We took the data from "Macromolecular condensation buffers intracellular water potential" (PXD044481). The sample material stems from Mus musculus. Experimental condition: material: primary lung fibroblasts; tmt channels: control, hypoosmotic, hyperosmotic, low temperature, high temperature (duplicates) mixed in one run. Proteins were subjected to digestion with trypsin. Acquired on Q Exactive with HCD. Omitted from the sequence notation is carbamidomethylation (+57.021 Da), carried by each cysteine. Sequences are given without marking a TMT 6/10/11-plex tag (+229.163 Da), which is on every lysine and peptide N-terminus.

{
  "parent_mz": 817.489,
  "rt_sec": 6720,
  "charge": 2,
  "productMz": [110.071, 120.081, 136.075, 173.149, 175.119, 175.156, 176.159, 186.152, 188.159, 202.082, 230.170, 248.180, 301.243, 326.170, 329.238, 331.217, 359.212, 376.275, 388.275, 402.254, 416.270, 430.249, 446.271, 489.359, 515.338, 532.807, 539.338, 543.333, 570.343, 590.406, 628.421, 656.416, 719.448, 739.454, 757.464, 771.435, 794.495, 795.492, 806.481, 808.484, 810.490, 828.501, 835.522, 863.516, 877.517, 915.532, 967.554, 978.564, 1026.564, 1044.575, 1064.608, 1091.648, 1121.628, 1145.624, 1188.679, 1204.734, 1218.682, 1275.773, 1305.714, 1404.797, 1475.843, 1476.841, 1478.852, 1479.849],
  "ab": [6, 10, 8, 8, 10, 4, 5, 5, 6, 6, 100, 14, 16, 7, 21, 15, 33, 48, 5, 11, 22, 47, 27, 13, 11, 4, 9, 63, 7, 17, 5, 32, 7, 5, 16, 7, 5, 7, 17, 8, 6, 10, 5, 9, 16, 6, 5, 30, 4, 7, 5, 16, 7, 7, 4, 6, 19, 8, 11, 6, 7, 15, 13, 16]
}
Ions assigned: 376.275 y1 +K; 489.359 y2 +L; 590.406 y3 +T; 719.448 y4 +E; 806.481 y5 +S; 877.517 y6 +A; 978.564 y7 +T; 1091.648 y8 +I; 1204.734 y9 +L; 1275.773 y10 +A; 359.212 b1 +E; 430.249 b2 +A; 543.333 b3 +L; 656.416 b4 +I; 757.464 b5 +T; 828.501 b6 +A; 915.532 b7 +S; 1044.575 b8 +E; 1145.624 b9 +T; 739.454 b5-H2O; 810.490 b6-H2O; 1026.564 b8-H2O; 331.217 a1; 402.254 a2; 515.338 a3; 628.421 a4; 808.484 precursor-H2O²⁺; 230.170 cleaved tag
First choice: EALITASETLK
Reliability: 0.99
Modifications: only the fixed ones
Formula: C67[13C]8H130N14[15N]2O23
Explained intensity: 62%
Bonds covered: 10 of 10
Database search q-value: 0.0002
Organism: Mus musculus
Neutral mass: 1632.963 Da